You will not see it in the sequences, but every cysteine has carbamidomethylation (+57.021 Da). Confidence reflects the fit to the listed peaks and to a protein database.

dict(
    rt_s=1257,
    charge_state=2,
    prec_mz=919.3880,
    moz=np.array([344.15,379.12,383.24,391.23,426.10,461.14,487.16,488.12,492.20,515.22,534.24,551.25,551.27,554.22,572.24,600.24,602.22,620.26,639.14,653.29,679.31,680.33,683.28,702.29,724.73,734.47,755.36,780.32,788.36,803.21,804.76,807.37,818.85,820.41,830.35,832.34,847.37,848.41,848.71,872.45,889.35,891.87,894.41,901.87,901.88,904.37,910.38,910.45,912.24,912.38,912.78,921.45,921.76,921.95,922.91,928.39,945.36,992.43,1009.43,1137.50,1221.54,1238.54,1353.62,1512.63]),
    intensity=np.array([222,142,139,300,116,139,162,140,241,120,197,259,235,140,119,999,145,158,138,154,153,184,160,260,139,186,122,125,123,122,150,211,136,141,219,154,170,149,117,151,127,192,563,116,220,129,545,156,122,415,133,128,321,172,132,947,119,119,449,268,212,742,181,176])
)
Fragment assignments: 487.16 (b5-H2O), 534.24 (y4-NH3), 551.25 (y9-H2O 2+), 551.27 (y4), 600.24 (b6-H2O), 807.37 (y6), 847.37 (b8), 894.41 (y7), 910.38 (p-H2O 2+)
Candidates, best first: {"GEGTCITQN[Ammonia-loss]SQQCMLK": "35%"}

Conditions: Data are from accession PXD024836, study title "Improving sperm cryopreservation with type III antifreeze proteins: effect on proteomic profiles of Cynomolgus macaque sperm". The protease here was trypsin. The measurements were made on timsTOF Pro.